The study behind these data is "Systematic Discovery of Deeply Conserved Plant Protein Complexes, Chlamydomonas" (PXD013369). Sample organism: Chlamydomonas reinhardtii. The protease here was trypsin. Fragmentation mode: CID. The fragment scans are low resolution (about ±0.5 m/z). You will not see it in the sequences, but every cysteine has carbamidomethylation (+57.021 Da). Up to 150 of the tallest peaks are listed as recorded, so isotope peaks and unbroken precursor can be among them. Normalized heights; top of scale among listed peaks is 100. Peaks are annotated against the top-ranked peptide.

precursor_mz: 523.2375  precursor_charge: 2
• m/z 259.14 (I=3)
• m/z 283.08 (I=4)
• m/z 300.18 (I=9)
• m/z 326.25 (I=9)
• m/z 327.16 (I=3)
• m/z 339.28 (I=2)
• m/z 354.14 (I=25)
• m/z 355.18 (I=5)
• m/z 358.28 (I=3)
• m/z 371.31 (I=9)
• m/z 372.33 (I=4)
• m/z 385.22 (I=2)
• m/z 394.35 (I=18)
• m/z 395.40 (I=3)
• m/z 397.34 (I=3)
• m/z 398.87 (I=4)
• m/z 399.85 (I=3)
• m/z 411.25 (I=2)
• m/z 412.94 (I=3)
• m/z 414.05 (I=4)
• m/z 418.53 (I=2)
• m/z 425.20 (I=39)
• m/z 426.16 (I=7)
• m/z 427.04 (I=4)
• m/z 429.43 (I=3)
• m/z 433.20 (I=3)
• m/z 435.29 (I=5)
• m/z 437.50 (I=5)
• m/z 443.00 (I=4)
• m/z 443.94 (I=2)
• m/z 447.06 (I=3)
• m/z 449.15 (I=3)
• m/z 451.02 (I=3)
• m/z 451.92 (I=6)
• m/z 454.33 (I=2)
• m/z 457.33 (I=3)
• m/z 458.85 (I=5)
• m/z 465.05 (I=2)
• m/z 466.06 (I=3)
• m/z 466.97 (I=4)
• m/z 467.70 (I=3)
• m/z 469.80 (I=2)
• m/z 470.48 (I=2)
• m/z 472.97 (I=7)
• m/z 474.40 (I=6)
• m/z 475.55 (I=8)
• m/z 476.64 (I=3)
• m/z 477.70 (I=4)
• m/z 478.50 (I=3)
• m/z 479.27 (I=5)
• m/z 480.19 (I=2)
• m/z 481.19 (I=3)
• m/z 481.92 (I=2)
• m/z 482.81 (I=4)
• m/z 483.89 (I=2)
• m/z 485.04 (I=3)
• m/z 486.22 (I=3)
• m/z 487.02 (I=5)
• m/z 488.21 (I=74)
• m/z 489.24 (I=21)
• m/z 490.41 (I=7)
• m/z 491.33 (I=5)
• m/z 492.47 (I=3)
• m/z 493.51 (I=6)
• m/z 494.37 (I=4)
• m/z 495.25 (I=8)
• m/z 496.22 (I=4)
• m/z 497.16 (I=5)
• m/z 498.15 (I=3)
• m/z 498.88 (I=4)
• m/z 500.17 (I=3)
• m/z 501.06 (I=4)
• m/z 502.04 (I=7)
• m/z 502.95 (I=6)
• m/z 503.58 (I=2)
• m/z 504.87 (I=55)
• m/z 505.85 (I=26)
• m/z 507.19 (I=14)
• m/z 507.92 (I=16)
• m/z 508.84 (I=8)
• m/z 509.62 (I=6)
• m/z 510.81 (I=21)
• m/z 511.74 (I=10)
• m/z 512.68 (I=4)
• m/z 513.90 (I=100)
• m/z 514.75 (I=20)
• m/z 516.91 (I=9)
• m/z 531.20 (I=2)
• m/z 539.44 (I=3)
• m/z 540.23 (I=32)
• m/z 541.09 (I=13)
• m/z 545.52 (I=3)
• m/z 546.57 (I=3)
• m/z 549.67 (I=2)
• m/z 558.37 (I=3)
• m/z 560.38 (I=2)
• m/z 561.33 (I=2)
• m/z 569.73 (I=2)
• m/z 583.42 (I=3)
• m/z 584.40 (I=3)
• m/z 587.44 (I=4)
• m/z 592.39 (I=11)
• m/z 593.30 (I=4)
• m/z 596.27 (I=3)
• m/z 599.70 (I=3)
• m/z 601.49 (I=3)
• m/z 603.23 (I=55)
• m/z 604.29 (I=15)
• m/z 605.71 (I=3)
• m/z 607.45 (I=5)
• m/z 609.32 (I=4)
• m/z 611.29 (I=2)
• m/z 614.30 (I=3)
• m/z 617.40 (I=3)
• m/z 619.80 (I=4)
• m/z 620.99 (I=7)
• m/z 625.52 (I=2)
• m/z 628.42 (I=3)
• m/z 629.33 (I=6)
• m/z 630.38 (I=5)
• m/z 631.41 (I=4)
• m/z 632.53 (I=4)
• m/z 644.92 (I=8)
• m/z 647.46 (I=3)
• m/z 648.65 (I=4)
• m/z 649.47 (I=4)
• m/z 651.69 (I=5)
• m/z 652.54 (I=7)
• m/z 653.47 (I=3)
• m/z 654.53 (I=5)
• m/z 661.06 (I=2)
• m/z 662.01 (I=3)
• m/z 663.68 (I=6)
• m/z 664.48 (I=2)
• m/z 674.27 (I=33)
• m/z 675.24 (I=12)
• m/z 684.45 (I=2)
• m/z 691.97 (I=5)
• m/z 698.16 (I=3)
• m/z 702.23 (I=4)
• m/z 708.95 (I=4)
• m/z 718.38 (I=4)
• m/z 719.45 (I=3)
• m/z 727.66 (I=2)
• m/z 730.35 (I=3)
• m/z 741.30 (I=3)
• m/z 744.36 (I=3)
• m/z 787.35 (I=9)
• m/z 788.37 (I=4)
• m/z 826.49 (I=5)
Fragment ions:
488.21 y4+
603.23 y5+ +D
674.27 y6+ +A
787.35 y7+ +I
394.35 y7++
354.14 b3-H2O+
425.20 b4-H2O+
540.23 b5-H2O+
513.90 prec-H2O++
355.18 b3-H2O+ isotope
426.16 b4-H2O+ isotope
489.24 y4+ isotope
541.09 b5-H2O+ isotope
604.29 y5+ isotope
675.24 y6+ isotope
788.37 y7+ isotope
Suggested sequence: EEIADPEDK
Confidence: secure
Alternative assignments: none
Calculated monoisotopic mass: 1044.4611 Da
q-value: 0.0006
Neutral mass: 1044.460 Da
Order not fixed by the main ion series: P6-K9